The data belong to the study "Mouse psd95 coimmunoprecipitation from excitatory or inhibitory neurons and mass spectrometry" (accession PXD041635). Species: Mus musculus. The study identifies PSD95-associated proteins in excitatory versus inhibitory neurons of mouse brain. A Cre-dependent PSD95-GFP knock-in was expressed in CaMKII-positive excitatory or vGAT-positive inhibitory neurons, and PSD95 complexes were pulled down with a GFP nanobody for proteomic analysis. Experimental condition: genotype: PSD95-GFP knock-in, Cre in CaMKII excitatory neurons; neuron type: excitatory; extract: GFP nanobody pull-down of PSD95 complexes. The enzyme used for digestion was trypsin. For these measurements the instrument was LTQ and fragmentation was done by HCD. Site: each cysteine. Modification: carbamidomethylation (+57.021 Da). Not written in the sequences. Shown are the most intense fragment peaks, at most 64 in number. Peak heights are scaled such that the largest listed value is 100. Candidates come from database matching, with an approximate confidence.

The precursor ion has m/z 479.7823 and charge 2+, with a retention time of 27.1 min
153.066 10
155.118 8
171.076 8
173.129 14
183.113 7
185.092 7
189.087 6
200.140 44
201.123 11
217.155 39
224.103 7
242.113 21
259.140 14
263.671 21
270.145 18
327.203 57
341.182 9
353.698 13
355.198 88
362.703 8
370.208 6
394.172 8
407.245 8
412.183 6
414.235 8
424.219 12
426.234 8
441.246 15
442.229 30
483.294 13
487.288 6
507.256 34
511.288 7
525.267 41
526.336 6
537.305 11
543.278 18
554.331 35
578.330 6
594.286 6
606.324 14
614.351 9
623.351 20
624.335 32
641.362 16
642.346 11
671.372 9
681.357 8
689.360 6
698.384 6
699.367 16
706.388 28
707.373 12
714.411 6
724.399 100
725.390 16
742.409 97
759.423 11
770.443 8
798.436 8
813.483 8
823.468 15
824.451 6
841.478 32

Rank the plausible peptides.
AKPSGISTVV (99%)

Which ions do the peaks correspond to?
- b8-H2O, 724.399
- b8, 742.409
- int PSGI, 355.198
- b2, 200.140
- y2, 217.155
- b6, 554.331
- b9, 841.478
- b7-NH3, 624.335
- int PSGIS, 442.229
- int PSG, 242.113
- b7-H2O, 623.351
- int PSGIST, 543.278
- b7, 641.362
- b8-NH3, 725.390
- b9-H2O, 823.468
- b5, 441.246
- int IS-CO, 173.129
- b5-NH3, 424.219
- y8, 759.423
- int IS, 201.123
- b6-NH3, 537.305
- b8-H2O²⁺, 362.703
- int ST-H2O, 171.076
- a9, 813.483
- b2-NH3, 183.113
- int PSG-H2O, 224.103
- int PS, 185.092
- a8, 714.411
- a6, 526.336
- int ST, 189.087
- int KPSG, 370.208
- b9-NH3, 824.451

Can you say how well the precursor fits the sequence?
+0.6 ppm, based on a calculated m/z of 479.7820.